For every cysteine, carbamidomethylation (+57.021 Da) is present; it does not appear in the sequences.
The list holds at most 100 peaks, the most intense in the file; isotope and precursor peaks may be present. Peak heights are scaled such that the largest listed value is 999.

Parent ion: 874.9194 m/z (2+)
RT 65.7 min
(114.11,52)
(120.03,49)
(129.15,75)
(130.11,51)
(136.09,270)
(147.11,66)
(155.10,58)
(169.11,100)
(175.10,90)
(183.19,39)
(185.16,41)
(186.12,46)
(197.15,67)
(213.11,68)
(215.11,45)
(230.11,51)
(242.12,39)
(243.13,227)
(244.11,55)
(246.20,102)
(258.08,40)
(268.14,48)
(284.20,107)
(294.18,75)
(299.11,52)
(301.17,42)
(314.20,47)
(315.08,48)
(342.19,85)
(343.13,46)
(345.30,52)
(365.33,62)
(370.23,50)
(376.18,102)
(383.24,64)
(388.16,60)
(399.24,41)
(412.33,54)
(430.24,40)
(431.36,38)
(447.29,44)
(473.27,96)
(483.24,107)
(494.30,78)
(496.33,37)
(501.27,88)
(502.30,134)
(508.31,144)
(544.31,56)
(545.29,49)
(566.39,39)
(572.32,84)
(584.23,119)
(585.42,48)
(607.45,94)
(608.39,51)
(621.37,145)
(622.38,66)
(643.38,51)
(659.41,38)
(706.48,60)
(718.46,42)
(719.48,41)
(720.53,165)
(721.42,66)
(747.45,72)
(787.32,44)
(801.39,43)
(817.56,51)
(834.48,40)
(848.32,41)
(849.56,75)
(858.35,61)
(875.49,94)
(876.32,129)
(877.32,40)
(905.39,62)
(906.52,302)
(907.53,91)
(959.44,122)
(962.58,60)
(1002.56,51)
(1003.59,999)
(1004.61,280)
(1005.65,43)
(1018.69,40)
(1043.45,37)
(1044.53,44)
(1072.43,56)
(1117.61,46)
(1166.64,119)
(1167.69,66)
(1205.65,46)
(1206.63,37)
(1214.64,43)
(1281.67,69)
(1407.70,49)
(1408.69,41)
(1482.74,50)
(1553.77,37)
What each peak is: 114.11 b(1), 120.03 Imm-F, 129.15 y(1)-H2O, 147.11 y(1), 215.11 a(2), 243.13 b(2), 294.18 y(2), 314.20 a(3), 342.19 b(3), 365.33 y(3), 494.30 y(4), 544.31 b(5), 607.45 y(5), 706.48 y(6), 787.32 b(7), 817.56 y(7)-NH3, 834.48 y(7), 962.58 y(8), 1043.45 b(9), 1205.65 y(10), 1206.63 y(10) M+1, 1407.70 y(12), 1408.69 y(12) M+1
Match: [+42.0106]-AEVDSNEQQVLEAFK (confidence 90%)
Modifications: acetylation on the N-terminus
Calculated mass: 1747.8265 Da
Precursor error: -1.3 ppm
Explained intensity: 18%
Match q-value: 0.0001
Neutral mass: 1747.824 Da
Stretches of unproven order: D4-S5, N6-E7

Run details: Taxonomy: Exaiptasia diaphana. Sample conditions: material: host tissue fraction (symbionts removed). The proteins were cleaved with trypsin. MS instrument: Orbitrap Fusion Lumos | fragmentation: HCD. Fragment masses are of low resolution, good to about 0.5 m/z.